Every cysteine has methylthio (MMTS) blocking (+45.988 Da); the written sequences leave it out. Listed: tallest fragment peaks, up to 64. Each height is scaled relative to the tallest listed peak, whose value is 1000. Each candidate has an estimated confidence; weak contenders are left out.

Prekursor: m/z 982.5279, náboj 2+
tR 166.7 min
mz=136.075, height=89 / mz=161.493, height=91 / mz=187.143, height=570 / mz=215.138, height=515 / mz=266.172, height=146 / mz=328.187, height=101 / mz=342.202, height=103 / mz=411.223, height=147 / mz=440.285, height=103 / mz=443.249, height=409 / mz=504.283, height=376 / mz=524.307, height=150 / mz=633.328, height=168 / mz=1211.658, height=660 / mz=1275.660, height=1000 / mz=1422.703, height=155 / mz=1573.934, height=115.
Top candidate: TILDVFPGFLLDEPM(ox)LK
Probability correct: 0.90
PTMs: oxidation on M15 | Chemical formula: C93H146N18O26S | Precursor error: +1.8 ppm | Intensity explained: 85% | Protein match: GTPase-activating protein BEM2/IPL2 (BEM2, P39960) | Protein's organism: Saccharomyces cerevisiae | Residues the ladder does not order: T1-I2, L3-D4, V5-F6, P7-D12, P14-K17
Matched peaks: a2 187.143; b2 215.138; int(LDV) 328.187; int(ILD) 342.202; y4-CH4SO 440.285; b4 443.249; y4 504.283; b5-H2O 524.307; y5 633.328; y11-CH4SO 1211.658; y11 1275.660

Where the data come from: The sample comes from Saccharomyces cerevisiae. Yeast grown in YPD to mid-log phase and lysed by cryogrinding with NEM. Lysate was native or urea-denatured, then pulled down with OtUBD or control resin and eluted with glycine pH 2.5. Proteins were MMTS-alkylated, trypsin-digested and analysed by LC-MS/MS on a Q Exactive. The sample: material: whole cell lysate, affinity pulldown eluate; medium: YPD; time: mid-exponential phase. The proteins were cleaved with trypsin. Mass spectrometer: Q Exactive.